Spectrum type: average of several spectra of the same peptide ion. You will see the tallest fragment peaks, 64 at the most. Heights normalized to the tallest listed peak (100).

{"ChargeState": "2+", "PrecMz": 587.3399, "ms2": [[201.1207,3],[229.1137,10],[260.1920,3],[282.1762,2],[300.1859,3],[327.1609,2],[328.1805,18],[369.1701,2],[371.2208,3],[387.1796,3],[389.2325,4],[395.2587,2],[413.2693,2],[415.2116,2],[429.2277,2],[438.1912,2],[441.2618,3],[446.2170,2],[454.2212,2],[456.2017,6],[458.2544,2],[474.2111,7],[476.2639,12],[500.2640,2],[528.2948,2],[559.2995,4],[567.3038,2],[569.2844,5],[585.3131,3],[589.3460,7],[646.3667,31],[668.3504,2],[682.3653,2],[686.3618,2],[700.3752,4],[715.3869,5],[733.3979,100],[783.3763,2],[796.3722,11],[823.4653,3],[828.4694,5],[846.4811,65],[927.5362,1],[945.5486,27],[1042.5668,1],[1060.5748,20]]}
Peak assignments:
260.1920,y2 +IK
389.2325,y3 +E
476.2639,y4 +S
589.3460,y5 +L
646.3667,y6 +G
733.3979,y7 +S
846.4811,y8 +L
945.5486,y9 +V
1060.5748,y10 +D
229.1137,b2 +LD
328.1805,b3 +V
441.2618,b4 +L
528.2948,b5 +S
585.3131,b6 +G
371.2208,y3-H2O
458.2544,y4-H2O
715.3869,y7-H2O
828.4694,y8-H2O
927.5362,y9-H2O
1042.5668,y10-H2O
567.3038,b6-H2O
201.1207,a2
300.1859,a3
413.2693,a4
387.1796,int(GLSE)
415.2116,int(DVLS)
Sequence: LDVLSGLSEIK
Confidence: high
Runners-up: none
Bonds covered: 9 of 10

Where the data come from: Origin (species): Zea mays. The spectra were recorded with CID fragmentation.